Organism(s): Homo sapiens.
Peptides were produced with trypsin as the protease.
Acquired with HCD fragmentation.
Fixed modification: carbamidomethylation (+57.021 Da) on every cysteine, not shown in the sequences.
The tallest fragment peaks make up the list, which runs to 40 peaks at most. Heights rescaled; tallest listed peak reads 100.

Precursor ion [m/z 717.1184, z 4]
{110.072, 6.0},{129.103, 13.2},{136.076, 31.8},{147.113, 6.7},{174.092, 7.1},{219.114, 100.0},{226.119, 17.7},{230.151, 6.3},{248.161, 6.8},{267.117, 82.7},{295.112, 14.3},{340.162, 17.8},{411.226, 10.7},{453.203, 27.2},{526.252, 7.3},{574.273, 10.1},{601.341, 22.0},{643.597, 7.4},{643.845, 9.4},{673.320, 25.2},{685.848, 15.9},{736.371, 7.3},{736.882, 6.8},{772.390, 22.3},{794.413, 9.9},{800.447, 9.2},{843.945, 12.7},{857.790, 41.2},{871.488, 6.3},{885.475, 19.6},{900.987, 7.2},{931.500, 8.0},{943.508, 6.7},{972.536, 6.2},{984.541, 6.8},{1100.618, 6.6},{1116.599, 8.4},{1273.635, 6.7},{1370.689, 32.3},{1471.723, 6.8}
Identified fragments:
immonium H: 110.072
y1-H2O+: 129.103
immonium Y: 136.076
y1+: 147.113
internal PQ: 226.119
y2-H2O+: 230.151
y2+: 248.161
a2+: 267.117
b2+: 295.112
internal PQN: 340.162
y3+: 411.226
y4+: 526.252
internal PQNPH: 574.273
y23++++: 643.597
y23++++ 13C: 643.845
y5+: 673.320
y12++: 685.848
y13++: 736.371
y6+: 772.390
y23+++: 857.790
y7+: 885.475
y8+: 984.541
y20++: 1116.599
y11+: 1273.635
y12+: 1370.689
y13+: 1471.723
Best match: YMPQNPHIIATKTPSSDVLVFDYTK (near certain, 99%)
Molecular formula: C131H201N31O39S; Precursor error: +0.9 ppm; Share of listed intensity explained: 65%; Bonds covered: 13 of 24; Neutral mass: 2864.444 Da; Residues whose order the peaks leave open: Y1-M2, P3-N5, P6-K12, S15-D17